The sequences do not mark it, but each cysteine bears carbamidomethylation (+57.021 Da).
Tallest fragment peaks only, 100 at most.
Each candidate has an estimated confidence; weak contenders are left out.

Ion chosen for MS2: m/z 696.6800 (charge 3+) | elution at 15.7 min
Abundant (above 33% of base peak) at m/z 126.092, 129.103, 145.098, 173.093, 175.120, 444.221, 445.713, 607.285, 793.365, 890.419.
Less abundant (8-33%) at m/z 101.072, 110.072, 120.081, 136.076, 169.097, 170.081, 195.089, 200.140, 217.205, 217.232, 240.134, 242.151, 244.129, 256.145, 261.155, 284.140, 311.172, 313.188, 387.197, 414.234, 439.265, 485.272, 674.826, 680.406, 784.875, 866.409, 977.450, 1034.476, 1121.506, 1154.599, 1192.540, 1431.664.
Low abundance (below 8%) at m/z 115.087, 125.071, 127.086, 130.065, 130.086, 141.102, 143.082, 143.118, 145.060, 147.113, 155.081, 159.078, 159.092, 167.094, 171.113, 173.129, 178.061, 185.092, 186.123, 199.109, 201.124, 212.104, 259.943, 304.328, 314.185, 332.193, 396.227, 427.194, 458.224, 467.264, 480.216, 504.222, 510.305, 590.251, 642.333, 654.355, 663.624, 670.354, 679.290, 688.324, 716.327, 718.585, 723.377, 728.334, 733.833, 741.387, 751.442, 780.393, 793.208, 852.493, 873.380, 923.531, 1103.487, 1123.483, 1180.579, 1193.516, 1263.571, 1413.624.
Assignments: y1+ = 175.12; y3+ = 387.20; y4+ = 444.22; y5+ = 607.29; y6+ = 793.37; y7+ = 890.42; y7++ = 445.71; y8+ = 977.45; y9+ = 1034.48; y10+ = 1121.51; y11+ = 1192.54; y12+ = 1263.57; y14+ = 1431.66; y15++ = 780.39; b2+ = 173.09; b3+ = 244.13; b4+ = 458.22; y4-NH3+ = 427.19; y5-NH3+ = 590.25; y7-NH3+ = 873.38; y10-H2O+ = 1103.49; b2-H2O+ = 155.08; a2+ = 145.10; int AA-CO = 115.09; int PA-CO = 141.10; int AA = 143.08; int SG = 145.06; int AS = 159.08; int PA = 169.10; int SP = 185.09; int AK = 200.14; int PAA = 240.13; int PW-CO = 256.15; int PW = 284.14; int PAAA = 311.17; int K(+86.00)AK = 414.23; int AK(+86.00)AK = 485.27; int PWYG = 504.22; immonium Y = 136.08; immonium W = 159.09
Peptide call: TAAK(+86.00)AKPAAASGSPWYGPDR
Confidence in the match: 98%
Also possible: none in contention
Calculated mass: 2087.0072 Da; Error: +5.2 ppm; Share of listed intensity explained: 62%; Bonds covered: 16 of 19; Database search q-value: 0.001

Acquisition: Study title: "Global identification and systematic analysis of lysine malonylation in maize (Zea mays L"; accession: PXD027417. The sample is from Zea mays. Recorded for this sample: strain: Qingnong-11; material: young leaves; time: four-leaf stage; setting: greenhouse, 25 °C; extract: anti-malonyllysine antibody enrichment of tryptic peptides. Digestion enzyme: trypsin. Fragmentation by HCD; spectra measured on Q Exactive Plus.